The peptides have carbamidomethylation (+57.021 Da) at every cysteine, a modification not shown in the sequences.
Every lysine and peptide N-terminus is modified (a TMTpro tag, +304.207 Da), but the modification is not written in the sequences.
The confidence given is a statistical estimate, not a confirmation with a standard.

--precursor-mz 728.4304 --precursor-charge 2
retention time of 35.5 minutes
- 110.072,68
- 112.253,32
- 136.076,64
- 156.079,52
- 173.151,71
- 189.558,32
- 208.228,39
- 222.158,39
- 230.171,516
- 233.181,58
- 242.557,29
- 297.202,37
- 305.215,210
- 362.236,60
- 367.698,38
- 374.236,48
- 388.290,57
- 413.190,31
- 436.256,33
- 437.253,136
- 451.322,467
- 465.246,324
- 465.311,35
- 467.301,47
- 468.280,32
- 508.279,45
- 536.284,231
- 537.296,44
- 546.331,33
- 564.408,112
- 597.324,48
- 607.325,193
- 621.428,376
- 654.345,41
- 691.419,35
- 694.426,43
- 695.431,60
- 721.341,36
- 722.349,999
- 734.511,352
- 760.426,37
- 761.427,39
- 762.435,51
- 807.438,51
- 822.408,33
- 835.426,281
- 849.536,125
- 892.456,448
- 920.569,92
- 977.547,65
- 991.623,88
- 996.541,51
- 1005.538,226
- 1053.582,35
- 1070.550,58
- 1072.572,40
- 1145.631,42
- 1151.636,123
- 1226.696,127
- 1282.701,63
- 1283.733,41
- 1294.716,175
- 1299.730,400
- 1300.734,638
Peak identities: 305.22 -> intact tag; 437.25 -> a1; 451.32 -> y1; 465.25 -> b1; 536.28 -> b2; 564.41 -> y2; 607.33 -> b3; 621.43 -> y3; 722.35 -> b4; 734.51 -> y4; 807.44 -> a5; 835.43 -> b5; 849.54 -> y5; 892.46 -> b6; 920.57 -> y6; 977.55 -> a7; 991.62 -> y7; 1005.54 -> b7
ID: CAADLGLK - very strong
Modifications: only the fixed ones; Elemental formula: C51[13C]14H112N12[15N]4O18S; Precursor error: +3.4 ppm; Intensity explained: 56%; Backbone bonds with an ion: 7 of 7; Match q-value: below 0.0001; Source protein: Adenosine 5'-monophosphoramidase HINT1 (Hint1, P70349); Position in protein: 84-91; Taxon: Mus musculus; Measured neutral mass: 1454.846 Da; Residues whose order the peaks leave open: none

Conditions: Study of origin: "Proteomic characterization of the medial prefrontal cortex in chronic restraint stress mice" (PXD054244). Sample origin: Mus musculus. The sample: material: medial prefrontal cortex. The sample was digested using trypsin. The instrument was Orbitrap Fusion Lumos.